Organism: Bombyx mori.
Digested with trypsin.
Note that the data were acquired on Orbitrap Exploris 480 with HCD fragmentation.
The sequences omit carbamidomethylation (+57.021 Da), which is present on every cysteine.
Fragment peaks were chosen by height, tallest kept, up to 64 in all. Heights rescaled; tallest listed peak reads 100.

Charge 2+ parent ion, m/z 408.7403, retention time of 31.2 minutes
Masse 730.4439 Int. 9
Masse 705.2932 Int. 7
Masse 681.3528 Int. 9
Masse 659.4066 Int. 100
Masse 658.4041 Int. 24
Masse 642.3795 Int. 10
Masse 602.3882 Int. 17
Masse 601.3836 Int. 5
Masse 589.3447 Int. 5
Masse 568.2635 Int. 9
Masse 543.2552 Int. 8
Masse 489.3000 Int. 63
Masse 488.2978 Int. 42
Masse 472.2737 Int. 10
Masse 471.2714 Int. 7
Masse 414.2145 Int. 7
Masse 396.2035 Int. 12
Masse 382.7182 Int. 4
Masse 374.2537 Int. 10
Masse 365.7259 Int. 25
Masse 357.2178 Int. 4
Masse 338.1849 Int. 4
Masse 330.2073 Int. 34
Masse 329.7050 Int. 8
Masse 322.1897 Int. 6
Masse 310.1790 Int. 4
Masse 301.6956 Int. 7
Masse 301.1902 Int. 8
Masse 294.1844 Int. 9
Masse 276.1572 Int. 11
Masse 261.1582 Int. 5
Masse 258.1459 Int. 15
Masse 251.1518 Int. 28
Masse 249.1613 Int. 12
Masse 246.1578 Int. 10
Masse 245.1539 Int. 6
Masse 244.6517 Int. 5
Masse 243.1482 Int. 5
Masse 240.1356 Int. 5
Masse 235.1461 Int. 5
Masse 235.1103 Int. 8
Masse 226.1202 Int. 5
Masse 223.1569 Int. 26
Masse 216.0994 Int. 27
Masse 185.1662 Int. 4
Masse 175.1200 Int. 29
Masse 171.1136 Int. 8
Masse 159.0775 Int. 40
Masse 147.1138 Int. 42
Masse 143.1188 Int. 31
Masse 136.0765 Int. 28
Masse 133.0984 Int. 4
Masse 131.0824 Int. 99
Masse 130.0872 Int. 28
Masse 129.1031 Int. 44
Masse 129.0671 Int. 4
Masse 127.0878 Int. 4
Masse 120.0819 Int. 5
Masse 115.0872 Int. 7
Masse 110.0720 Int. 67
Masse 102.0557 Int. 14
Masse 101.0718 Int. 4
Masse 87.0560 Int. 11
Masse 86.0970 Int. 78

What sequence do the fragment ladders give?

The uncharged mass of the precursor at m/z 408.7403 (2+) is 815.466 Da.

The y ions, taken from the C-terminus, build up from water plus a proton (19.018):
y1 175.1200: +156.1022 = R
y2 246.1578: +71.0378 = A
y3 374.2537: +128.0959 = K
y4 488.2978: +114.0441 = N
y5 601.3836: +113.0858 = L/I
y6 658.4041: +57.0205 = G
Subtracting the last y ion from MH+: 158.07 = a gap that could be A + S, or G + T

b series (read from the N-terminus; start 1.007, a proton):
b2 159.0775: +158.0702 = a gap that could be A + S, or G + T
b3 216.0994: +57.0219 = G

Sequence with mass gaps: [158.0702]GLNKAR. L is written for L/I.

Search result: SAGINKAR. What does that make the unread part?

158.0702 = SA (calculated 158.069)
The whole peptide comes to 815.461 Da, against 815.466 measured.

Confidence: 99%
Annotated peaks: 86.0970 imm(L/I); 87.0560 imm(N); 131.0824 a2; 159.0775 b2; 175.1200 y1; 216.0994 b3; 244.6517 y4 2+; 246.1578 y2; 329.7050 y6 2+; 374.2537 y3; 471.2714 y4-NH3; 488.2978 y4; 601.3836 y5; 658.4041 y6